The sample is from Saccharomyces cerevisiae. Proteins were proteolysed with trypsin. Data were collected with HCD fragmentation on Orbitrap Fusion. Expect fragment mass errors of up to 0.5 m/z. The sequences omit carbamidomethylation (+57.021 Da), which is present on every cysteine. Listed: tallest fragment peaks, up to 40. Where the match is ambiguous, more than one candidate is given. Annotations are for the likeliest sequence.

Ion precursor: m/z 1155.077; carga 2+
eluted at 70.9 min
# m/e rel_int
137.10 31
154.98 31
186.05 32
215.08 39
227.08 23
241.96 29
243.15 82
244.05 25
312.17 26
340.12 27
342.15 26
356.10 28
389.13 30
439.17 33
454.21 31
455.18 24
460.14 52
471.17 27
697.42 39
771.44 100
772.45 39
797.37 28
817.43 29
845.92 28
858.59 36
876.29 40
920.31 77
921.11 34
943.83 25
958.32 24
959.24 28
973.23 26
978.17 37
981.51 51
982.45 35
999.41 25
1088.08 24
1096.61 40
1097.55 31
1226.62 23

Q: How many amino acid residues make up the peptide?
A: 20 residues.

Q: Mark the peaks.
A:
| m/z | ion |
|---|---|
| 154.98 | y1 |
| 389.13 | y3 |
| 460.14 | y4 |
| 771.44 | y7 |
| 981.51 | y9 |
| 1096.61 | y10 |
| 920.31 | y16^2 |
| 243.15 | b2 |
| 356.10 | b3 |
| 471.17 | b4 |
| 697.42 | b6 |
| 137.10 | y1-H2O |
| 215.08 | a2 |
| 772.45 | y7 iso1 |
| 982.45 | y9 iso1 |
| 1097.55 | y10 iso1 |

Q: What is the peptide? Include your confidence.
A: {"IELDPELNCEDPLPTLASFK[+8.0142]": 0.99}

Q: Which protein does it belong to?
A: Non-histone protein 10 (NHP10, Q03435), residues 49 to 68.

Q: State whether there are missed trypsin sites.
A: Missed cleavages: none.